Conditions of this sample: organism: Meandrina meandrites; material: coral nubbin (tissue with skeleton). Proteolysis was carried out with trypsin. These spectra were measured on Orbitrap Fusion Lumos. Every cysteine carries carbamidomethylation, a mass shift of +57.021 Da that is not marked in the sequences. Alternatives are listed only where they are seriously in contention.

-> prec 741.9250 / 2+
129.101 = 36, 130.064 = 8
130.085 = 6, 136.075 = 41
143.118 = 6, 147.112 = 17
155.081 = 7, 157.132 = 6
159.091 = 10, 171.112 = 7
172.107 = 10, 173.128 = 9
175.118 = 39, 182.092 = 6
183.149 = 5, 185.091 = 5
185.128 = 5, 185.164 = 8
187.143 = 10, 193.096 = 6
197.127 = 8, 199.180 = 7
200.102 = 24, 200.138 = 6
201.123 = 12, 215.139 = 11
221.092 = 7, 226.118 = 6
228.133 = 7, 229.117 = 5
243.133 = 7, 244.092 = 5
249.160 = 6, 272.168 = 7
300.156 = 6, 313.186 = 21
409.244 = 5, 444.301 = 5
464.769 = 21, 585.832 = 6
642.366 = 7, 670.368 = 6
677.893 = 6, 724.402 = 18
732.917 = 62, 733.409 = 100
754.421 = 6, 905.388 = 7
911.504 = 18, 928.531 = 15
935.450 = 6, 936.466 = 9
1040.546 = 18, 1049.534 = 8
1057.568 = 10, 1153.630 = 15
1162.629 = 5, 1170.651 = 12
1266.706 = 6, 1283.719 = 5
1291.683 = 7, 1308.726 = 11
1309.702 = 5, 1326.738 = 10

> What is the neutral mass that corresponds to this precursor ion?
1481.835 Da, i.e. (m/z − 1.00728) × 2.

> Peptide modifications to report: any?
No.

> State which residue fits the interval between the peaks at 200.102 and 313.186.
The step is 113.084; leucine or isoleucine (L/I) has residue mass 113.084 and matches it.

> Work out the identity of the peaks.
175.118: y1; 444.301: y3; 928.531: y8; 464.769: y8^2+; 1057.568: y9; 1170.651: y10; 585.832: y10^2+; 1283.719: y11; 642.366: y11^2+; 677.893: y12^2+; 200.102: b2; 313.186: b3; 1308.726: b12; 670.368: y5-NH3; 911.504: y8-NH3; 1040.546: y9-NH3; 1153.630: y10-NH3; 1266.706: y11-NH3; 182.092: b2-H2O; 409.244: b4-NH3; 1291.683: b12-NH3; 172.107: a2; 732.917: precursor-H2O^2+; 733.409: precursor-NH3^2+; 143.118: GL-CO internal; 157.132: AI-CO internal; 171.112: GL internal; 185.128: AI internal; 215.139: LE-CO internal; 243.133: LE internal; 244.092: NE internal; 300.156: LEG internal

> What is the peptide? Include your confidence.
1. QAILEGLANELRR (almost certain)

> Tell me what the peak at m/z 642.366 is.
Assignment for m/z 642.366: y11^2+, i.e. the last 11 residues (ILEGLANELRR), charge 2+.

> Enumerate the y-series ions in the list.
y1, y3, y8, y9, y10, y11 and y12.